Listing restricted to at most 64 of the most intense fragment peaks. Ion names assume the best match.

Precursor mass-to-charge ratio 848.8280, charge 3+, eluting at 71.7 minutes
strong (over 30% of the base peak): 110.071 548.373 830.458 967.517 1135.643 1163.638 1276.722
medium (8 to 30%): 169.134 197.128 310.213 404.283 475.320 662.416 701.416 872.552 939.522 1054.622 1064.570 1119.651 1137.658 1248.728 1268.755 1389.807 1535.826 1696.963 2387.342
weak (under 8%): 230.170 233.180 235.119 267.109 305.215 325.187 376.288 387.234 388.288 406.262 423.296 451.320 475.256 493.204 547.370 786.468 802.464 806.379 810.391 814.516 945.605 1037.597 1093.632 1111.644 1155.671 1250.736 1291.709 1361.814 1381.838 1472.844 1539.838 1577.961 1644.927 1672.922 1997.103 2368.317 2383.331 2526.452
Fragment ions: 451.320 = y1+ +K[+304.2071], 548.373 = y2+ +P, 662.416 = y3+ +N, 872.552 = y5+ +PL, 1054.622 = y7+ +E[-18.0106]A, 1155.671 = y8+ +T, 1268.755 = y9+ +L, 1381.838 = y10+ +L, 1577.961 = y12+ +PV, 404.283 = b1+ +[+304.2071]-V, 475.320 = b2+ +A, 701.416 = b4+ +PE, 830.458 = b5+ +E, 967.517 = b6+ +H, 1064.570 = b7+ +P, 1163.638 = b8+ +V, 1276.722 = b9+ +L, 1389.807 = b10+ +L, 1672.922 = b13+ +TE[-18.0106]A, 1997.103 = b16+ +PLN, 1037.597 = y7-NH3+, 1137.658 = y8-H2O+, 1250.736 = y9-H2O+, 475.256 = b6-H2O++, 1472.844 = b11-H2O+, 376.288 = a1+, 802.464 = a5+, 939.522 = a6+, 1135.643 = a8+, 1248.728 = a9+, 1361.814 = a10+, 1644.927 = a13+, 169.134 = internal-PV-CO, 197.128 = internal-PV, 235.119 = internal-HP, 267.109 = internal-EH, 310.213 = internal-PVL, 325.187 = internal-PLN, 423.296 = internal-PVLL, 493.204 = internal-PEEH, 110.071 = imm(H), 305.215 = cleaved tag
Best match: [+304.2071]-VAPEEHPVLLTE[-18.0106]APLNPK[+304.2071]
Confidence: 75%
Competing matches: [+304.2071]-VAPEEHPVLLT[-18.0106]EAPLNPK[+304.2071] (confidence 10%)
Too few site-determining ions to place the modification firmly.
Observed mass: 2543.462 Da

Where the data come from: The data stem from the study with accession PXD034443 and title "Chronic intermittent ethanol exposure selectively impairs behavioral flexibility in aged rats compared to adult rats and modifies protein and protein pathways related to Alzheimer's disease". The material is from Rattus norvegicus. Sample details: material: hippocampus; time: aged (70 weeks old at start); tmt mix: ethanol gavage and water gavage rats; fraction: 6. Protein cleavage by trypsin. Spectra from Q Exactive HF.